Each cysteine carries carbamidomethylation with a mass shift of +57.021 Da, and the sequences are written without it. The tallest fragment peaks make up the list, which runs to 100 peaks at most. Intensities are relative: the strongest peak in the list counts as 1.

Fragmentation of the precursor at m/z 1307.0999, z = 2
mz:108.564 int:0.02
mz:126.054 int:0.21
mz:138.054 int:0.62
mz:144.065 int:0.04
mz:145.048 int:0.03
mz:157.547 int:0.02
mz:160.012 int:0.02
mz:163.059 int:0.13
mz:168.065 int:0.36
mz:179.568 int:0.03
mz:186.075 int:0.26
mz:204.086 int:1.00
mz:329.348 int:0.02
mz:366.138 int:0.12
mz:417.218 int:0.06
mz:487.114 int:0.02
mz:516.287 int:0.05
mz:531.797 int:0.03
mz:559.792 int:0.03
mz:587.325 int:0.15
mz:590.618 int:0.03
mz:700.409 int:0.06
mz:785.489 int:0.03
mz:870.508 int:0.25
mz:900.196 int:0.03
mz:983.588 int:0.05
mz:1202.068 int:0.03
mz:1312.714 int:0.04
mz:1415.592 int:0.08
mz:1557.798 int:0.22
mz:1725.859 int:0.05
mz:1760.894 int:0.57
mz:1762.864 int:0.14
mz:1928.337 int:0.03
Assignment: N[Glycan:HexNAc2Hex4]MSNQLGLLAVNQR at M+1
Confidence in the match: fairly high
Also possible: none in contention
Share of listed intensity explained: 80%
From protein: Myeloperoxidase (MPO, P05164)
Matched peaks:
138.054	oxonium HexNAc fragment
144.065	oxonium HexNAc fragment
168.065	oxonium HexNAc-2H2O
186.075	oxonium HexNAc-H2O
204.086	oxonium HexNAc
366.138	oxonium HexHexNAc
417.218	y_3+
516.287	y_4+
587.325	y_5+
700.409	y_6+
870.508	y_8+
983.588	y_9+
1312.714	y_12+
1557.798	Y0+
1760.894	Y1+

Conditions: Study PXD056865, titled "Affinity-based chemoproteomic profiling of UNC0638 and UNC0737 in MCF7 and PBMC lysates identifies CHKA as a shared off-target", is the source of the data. Species: Homo sapiens. The proteins were cleaved with trypsin. Run on Q Exactive. Fragments with a clear isotope pattern were recalculated as singly charged ions.